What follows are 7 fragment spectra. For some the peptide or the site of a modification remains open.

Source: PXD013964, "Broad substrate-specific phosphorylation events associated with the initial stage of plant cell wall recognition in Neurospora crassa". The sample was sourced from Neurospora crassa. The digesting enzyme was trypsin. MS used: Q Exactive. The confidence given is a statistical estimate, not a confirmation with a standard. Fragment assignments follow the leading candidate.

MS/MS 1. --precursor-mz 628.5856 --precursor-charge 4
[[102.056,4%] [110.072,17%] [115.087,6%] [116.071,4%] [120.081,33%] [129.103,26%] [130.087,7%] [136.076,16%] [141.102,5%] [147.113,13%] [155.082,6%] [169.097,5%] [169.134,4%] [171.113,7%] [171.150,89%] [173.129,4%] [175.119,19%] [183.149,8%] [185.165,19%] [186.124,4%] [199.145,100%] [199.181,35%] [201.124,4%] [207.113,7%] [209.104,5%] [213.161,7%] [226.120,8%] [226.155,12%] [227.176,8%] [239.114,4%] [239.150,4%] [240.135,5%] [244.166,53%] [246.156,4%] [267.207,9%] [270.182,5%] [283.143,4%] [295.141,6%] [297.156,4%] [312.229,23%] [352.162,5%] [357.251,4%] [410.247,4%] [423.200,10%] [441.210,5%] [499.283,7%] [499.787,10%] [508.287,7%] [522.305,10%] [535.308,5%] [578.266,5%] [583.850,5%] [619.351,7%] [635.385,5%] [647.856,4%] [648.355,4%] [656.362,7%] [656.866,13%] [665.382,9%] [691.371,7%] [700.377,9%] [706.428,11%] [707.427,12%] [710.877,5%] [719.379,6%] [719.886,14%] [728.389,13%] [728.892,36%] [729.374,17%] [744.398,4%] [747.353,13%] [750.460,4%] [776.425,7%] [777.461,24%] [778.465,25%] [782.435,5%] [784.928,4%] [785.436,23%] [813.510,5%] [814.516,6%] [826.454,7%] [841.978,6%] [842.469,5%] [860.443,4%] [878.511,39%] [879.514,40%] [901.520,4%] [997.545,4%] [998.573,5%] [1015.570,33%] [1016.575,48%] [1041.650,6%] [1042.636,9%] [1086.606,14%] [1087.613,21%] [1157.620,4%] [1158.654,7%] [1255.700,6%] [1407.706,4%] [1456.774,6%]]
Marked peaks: y1 +K (147.113), y2 +P (244.166), y3 +L (357.251), y11²⁺ (583.850), y12²⁺ +Y (665.382), y14²⁺ +SF (782.435), b7 (747.353), b8 +I (860.443), y1-H2O (129.103), y1-NH3 (130.087), y2-H2O (226.155), y12-NH3²⁺ (656.866), E immonium (102.056), F immonium (120.081), Y immonium (136.076)
Peptide: KVEESSSISSFYLRPVDGATLPK via the M+1 peak 90%
Chemical formula: C112H180N28O37
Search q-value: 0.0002
Taxon: Neurospora crassa

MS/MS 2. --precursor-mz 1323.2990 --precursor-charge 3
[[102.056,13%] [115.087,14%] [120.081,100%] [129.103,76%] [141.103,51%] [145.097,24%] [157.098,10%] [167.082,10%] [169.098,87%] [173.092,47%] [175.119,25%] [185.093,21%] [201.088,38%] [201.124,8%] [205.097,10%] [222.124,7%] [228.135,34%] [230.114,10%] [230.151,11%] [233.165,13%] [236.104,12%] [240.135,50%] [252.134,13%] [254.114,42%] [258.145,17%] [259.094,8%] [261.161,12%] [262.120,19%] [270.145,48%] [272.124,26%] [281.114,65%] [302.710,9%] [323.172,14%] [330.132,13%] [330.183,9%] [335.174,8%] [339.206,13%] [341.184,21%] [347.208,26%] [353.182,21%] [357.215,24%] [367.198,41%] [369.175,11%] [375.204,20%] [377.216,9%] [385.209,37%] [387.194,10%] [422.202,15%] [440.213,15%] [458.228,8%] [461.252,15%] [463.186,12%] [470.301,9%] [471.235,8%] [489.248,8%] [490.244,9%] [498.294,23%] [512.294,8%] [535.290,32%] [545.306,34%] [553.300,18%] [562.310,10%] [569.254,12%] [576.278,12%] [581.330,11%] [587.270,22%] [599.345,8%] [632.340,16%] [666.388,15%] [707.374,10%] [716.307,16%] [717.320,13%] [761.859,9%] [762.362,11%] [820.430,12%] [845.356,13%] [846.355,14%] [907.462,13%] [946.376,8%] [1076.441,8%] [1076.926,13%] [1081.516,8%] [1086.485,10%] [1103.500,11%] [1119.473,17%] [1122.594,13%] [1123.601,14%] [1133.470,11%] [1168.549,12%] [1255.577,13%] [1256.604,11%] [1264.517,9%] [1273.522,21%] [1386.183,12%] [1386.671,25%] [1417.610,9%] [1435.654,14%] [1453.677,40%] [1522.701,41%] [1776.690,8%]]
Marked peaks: y1 +R (175.119), y3 +TT (377.216), y5 +PA (545.306), y6 +S (632.340), y7²⁺ +T (367.198), y8 +S (820.430), y9 +S (907.462), y11 +SS (1081.516), y12 +S (1168.549), y13 +S (1255.577), y15 +PT (1453.677), b2 +TA (173.092), b3 +P (270.145), b4 +A (341.184), y15-H2O (1435.654), y16-H3PO4 (1522.701), y16-H3PO4²⁺ (761.859), y27-H3PO4²⁺ (1386.183), b3-H2O (252.134), b4-H2O (323.172), b8-H2O (707.374), a2 (145.097), APA internal (240.135), PSS-H2O internal (254.114), PSS internal (272.124), PAPS internal (353.182), PSSI internal (385.209), PAPSS internal (440.213), PYSD internal (463.186), PSSII internal (498.294), PAPSSI internal (553.300), PSSIIT internal (599.345), E immonium (102.056), y16-H3PO4²⁺ iso1 (762.362)
Peptide: TAPAPSSIITSAPYSDLTETLTKS(+79.97)PTSSSSSSTSPATTR via the M+2 peak 80%

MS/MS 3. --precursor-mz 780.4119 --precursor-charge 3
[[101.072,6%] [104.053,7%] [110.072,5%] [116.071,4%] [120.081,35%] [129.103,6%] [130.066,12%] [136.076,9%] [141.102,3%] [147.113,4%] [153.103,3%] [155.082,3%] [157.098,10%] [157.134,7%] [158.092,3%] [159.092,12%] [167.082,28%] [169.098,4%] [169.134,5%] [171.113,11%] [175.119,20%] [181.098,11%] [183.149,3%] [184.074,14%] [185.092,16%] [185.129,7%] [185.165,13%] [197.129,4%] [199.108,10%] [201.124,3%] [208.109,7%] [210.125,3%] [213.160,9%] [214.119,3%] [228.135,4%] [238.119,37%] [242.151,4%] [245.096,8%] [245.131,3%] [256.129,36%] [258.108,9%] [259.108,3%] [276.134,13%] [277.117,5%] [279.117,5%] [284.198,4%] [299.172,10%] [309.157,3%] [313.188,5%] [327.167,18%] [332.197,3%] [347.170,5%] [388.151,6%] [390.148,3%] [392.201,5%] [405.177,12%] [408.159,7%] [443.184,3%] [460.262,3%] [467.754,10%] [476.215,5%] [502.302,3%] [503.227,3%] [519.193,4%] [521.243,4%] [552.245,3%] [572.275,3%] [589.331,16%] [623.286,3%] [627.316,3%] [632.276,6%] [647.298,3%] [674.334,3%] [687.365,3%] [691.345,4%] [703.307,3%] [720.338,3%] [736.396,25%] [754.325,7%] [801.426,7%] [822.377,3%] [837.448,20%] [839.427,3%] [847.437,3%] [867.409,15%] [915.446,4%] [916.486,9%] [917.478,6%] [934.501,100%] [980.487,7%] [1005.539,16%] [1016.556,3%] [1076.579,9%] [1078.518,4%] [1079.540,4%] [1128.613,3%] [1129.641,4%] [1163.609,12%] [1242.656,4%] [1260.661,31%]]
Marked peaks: y1 +R (175.119), y4 +E(+14.02)AL (502.302), y5 +S (589.331), y6 +F (736.396), y7 +T (837.448), y8 +P (934.501), y8²⁺ (467.754), y9 +A (1005.539), y10 +A (1076.579), y11 +S (1163.609), y12 +P (1260.661), b2 +LA (185.129), b3 +F (332.197), b7 (867.409), b8 +I (980.487), y1-NH3 (158.092), y8-H2O (916.486), y8-NH3 (917.478), y12-H2O (1242.656), b5-NH3 (572.275), a2 (157.134), AP-CO internal (141.102), PS-CO internal (157.098), PS-H2O internal (167.082), AP internal (169.098), VP-CO internal (169.134), PT-CO internal (171.113), PT-H2O internal (181.098), PS internal (185.092), IV-CO internal (185.165), VP internal (197.129), PT internal (199.108), IV internal (213.160), PSA-H2O internal (238.119), MI internal (245.131), PSA internal (256.129), QE internal (258.108), EF-H2O internal (259.108), FQ internal (276.134), EF internal (277.117), FM internal (279.117), PSAA internal (327.167), AFQ internal (347.170), EFM-H2O internal (390.148), FMI internal (392.201), FQE internal (405.177), EFM internal (408.159), AFQE internal (476.215), EFMI internal (521.243), FQEF internal (552.245), Q immonium (101.072), M immonium (104.053), F immonium (120.081)
Peptide: LAFQEFMIVPSAAPTFSE(+14.02)ALR 85%
Chemical formula: C109H167N25O30S
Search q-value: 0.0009
Taxon: Neurospora crassa

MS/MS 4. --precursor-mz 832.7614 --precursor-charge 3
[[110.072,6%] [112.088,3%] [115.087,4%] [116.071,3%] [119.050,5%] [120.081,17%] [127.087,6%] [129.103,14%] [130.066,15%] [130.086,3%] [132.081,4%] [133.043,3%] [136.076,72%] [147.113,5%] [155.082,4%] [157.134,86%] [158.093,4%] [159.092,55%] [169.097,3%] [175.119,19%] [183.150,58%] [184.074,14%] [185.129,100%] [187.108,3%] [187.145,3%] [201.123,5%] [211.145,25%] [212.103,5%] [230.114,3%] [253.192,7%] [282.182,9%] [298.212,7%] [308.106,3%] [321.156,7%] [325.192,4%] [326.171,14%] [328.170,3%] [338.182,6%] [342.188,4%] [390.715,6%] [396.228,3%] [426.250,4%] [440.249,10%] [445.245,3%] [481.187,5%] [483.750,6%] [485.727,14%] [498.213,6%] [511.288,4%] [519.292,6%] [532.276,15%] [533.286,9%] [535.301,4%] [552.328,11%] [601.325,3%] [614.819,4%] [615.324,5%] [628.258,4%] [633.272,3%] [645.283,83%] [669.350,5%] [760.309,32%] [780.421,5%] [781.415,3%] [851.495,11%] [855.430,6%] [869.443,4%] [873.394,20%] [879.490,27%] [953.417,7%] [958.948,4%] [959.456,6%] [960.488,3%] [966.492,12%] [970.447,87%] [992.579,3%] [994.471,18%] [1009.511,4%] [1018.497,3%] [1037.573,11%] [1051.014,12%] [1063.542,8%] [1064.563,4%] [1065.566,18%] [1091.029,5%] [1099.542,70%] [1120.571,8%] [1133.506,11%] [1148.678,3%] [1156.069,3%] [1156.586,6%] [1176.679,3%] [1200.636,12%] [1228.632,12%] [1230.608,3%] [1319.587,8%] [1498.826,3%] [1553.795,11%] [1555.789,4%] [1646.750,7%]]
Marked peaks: y1 +R (175.119), y2 +Y (338.182), y3 +C(+57.02) (498.213), y4 +F (645.283), y5 +D (760.309), y6 +L (873.394), y7 +P (970.447), y7²⁺ (485.727), y8 +Y (1133.506), y9 +W (1319.587), y12 +PMV (1646.750), y14²⁺ +NR (958.948), y15²⁺ +A (994.471), y16²⁺ +I (1051.014), y17²⁺ +P (1099.542), y18²⁺ +L (1156.069), b2 +AL (185.129), b3 +L (298.212), b11 (1176.679), y1-NH3 (158.093), y2-NH3 (321.156), y3-NH3 (481.187), y4-NH3 (628.258), y7-NH3 (953.417), y17-NH3²⁺ (1091.029), a2 (157.134), LP-CO internal (183.150), LP internal (211.145), PIA internal (282.182), FC(+57.02) internal (308.106), PLD internal (326.171), PMV internal (328.170), ANR internal (342.188), PIANR internal (552.328), PLDFC(+57.02) internal (633.272), R-NH3 immonium (112.088), F immonium (120.081), C(cam) immonium (133.043), Y immonium (136.076), W immonium (159.092), y14²⁺ iso1 (959.456)
Peptide: ALLPIANRPMVWYPLDFC(+57.02)YR via the M+1 peak 99%
Chemical formula: C118H175N29O27S2
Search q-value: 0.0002
Taxon: Neurospora crassa

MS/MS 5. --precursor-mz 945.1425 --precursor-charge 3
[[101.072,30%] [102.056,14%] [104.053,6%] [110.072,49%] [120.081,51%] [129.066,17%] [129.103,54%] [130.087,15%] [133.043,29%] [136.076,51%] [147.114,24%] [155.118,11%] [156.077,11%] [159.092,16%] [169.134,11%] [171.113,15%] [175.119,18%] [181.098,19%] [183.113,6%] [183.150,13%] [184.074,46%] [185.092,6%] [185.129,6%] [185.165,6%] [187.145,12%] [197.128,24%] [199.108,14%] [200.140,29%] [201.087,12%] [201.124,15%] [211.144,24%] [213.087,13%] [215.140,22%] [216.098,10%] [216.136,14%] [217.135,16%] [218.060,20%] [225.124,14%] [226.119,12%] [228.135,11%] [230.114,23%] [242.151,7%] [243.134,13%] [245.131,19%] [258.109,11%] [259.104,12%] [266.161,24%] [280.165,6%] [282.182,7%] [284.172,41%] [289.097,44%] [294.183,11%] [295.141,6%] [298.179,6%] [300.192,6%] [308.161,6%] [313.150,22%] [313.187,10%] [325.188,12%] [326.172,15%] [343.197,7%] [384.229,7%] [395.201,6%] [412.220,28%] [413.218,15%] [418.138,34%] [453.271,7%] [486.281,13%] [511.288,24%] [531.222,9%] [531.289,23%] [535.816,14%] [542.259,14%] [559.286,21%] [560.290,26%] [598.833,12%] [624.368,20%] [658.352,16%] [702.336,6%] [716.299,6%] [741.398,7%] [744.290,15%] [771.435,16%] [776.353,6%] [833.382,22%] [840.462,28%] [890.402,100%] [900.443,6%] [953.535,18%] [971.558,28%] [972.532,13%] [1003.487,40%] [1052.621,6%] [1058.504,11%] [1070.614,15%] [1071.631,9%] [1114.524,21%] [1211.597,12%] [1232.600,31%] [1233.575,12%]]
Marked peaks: y1 +K (147.114), y2 +H (284.172), y3 +E (413.218), y4 +F (560.290), y6 +SE (776.353), y7 +G (833.382), y8 +G (890.402), y9 +L (1003.487), y11 +TQ (1232.600), b2 +FP (245.131), b5 +TNV (559.286), b6 +V (658.352), b7 +L (771.435), b9 +SL (971.558), b10 +V (1070.614), y1-H2O (129.103), y1-NH3 (130.087), y2-H2O (266.161), y3-H2O (395.201), y10-NH3 (1114.524), b5-NH3 (542.259), b8-H2O (840.462), b9-H2O (953.535), b10-H2O (1052.621), a2 (217.135), LGG internal (228.135), GAE internal (258.109), VLS-H2O internal (282.182), C(+57.02)GA internal (289.097), PTN-H2O internal (295.141), VLS internal (300.192), PTN internal (313.150), NVV internal (313.187), LTQ-H2O internal (325.188), LTQ internal (343.197), PTNV internal (412.220), C(+57.02)GAE internal (418.138), PTNVV internal (511.288), Q immonium (101.072), E immonium (102.056), H immonium (110.072), F immonium (120.081), C(cam) immonium (133.043)
Peptide: FPTNVVLSLVC(+57.02)GAELTQLGGSEFEHK via the M+1 peak 85% or FPTNVVLSLVC(+57.02)GAELTQ(+0.98)LGGSEFEHK 15%
Chemical formula: C126H198N32O40S
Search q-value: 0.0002
Taxon: Neurospora crassa

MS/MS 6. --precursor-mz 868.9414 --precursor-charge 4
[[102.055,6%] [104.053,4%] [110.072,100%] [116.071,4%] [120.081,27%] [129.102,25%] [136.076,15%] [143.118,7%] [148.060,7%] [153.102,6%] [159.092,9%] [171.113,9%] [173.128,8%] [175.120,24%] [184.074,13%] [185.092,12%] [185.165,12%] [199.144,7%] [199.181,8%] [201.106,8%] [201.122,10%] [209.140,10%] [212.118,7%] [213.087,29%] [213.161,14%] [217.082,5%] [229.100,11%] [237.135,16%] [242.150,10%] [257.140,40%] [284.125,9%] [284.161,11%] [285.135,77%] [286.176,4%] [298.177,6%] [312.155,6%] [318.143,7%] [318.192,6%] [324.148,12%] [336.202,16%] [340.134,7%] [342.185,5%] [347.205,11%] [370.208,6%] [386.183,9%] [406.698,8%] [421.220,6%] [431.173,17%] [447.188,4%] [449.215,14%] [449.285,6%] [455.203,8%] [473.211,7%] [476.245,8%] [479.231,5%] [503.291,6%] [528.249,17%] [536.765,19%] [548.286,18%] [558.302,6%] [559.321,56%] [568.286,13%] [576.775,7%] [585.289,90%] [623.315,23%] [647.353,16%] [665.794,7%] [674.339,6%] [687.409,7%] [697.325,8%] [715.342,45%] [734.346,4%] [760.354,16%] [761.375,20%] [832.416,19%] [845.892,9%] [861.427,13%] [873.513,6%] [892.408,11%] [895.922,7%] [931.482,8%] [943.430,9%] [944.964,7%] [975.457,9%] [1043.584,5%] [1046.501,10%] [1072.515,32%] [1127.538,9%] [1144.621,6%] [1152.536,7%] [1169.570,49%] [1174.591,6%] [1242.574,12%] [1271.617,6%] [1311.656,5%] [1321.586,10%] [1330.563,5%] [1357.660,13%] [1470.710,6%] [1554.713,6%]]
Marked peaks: y1 +R (175.120), y3 +TA (347.205), y4 +E (476.245), y5 +F (623.315), y5²⁺ (312.155), y7 +TH (861.427), y8 +N (975.457), y9 +P (1072.515), y9²⁺ (536.765), y10 +P (1169.570), y10²⁺ (585.289), y12 +ST (1357.660), y13 +I (1470.710), b2 +HF (285.135), b3 +T (386.183), b4 +S (473.211), b6 +IE (715.342), b7²⁺ +P (406.698), b8 +M (943.430), b10 +LA (1127.538), b11 +D (1242.574), b15²⁺ (845.892), b17²⁺ +VV (944.964), y8-H2O²⁺ (479.231), y9-NH3²⁺ (528.249), y10-NH3 (1152.536), y10-NH3²⁺ (576.775), b4-H2O (455.203), b5-H2O (568.286), b6-H2O (697.325), a2 (257.140), SI-CO internal (173.128), DP-CO internal (185.092), VI-CO internal (185.165), VV internal (199.144), PM-CO internal (201.106), SI internal (201.122), VH-CO internal (209.140), DP internal (213.087), VI internal (213.161), PM internal (229.100), VH internal (237.135), ADP internal (284.125), VHV internal (336.202), PML internal (342.185), PDVH internal (449.215), HVVI internal (449.285), PDVHVV internal (647.353), E immonium (102.055), M immonium (104.053), H immonium (110.072), F immonium (120.081)
Peptide: HFTSIEPMLADPDVHVVIISTPPNTHFETAR via the M+1 peak 99%
Chemical formula: C156H239N41O47S
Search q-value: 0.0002
Taxon: Neurospora crassa

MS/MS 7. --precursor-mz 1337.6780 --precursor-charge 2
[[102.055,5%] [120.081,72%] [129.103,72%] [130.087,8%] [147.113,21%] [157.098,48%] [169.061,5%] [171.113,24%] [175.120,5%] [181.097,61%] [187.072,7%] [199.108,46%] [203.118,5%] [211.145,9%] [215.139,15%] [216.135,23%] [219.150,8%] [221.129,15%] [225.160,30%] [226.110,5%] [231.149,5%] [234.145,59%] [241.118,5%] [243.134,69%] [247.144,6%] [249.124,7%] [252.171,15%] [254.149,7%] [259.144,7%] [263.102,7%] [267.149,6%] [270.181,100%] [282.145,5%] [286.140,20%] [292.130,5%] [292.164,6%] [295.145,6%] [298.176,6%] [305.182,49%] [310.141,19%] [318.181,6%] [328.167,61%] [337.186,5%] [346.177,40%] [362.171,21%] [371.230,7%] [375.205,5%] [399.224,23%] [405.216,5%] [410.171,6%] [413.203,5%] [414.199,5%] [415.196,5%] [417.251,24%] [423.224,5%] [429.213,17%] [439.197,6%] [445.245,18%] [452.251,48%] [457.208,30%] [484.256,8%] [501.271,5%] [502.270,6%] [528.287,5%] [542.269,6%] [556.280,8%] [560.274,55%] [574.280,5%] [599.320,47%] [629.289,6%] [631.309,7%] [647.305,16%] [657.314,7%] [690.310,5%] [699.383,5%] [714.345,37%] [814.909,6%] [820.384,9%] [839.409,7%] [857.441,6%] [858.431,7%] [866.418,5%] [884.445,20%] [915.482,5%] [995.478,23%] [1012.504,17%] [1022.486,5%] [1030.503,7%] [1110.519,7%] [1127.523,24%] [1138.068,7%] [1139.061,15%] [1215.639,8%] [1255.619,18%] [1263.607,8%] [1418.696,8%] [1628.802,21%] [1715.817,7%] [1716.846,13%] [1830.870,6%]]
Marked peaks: y1 +K (147.113), y2 +S (234.145), y3 +A (305.182), y4 +F (452.251), y5 +F (599.320), y6 +D (714.345), y8 +GI (884.445), y9 +Q (1012.504), y10 +D (1127.523), y11 +K (1255.619), y14 +PLY (1628.802), y14²⁺ (814.909), y15²⁺ +S (858.431), y16 +D (1830.870), y20²⁺ (1138.068), b2 +GV (157.098), b3 +I (270.181), b4 +E (399.224), b13 (1418.696), y1-NH3 (130.087), y2-H2O (216.135), y9-NH3 (995.478), y10-NH3 (1110.519), y18-NH3²⁺ (1030.503), b3-H2O (252.171), a2 (129.103), a4 (371.230), GI internal (171.113), PT-H2O internal (181.097), PT internal (199.108), PL internal (211.145), IE-CO internal (215.139), FV-CO internal (219.150), TF-CO internal (221.129), IE internal (243.134), FV internal (247.144), TF internal (249.124), DF internal (263.102), FF-CO internal (267.149), GID internal (286.140), YK internal (292.164), FF internal (295.145), SPL internal (298.176), PTF-H2O internal (328.167), PTF internal (346.177), FVD internal (362.171), DFF internal (410.171), DSPL internal (413.203), DQGI internal (414.199), PTFV internal (445.245), PTFVD internal (560.274), PTFVDS internal (647.305), E immonium (102.055), F immonium (120.081)
Peptide: GVIEPTFVDSPLYKDQGIDFFASK via the M+1 peak 99%
Chemical formula: C125H185N27O38
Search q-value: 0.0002
Taxon: Neurospora crassa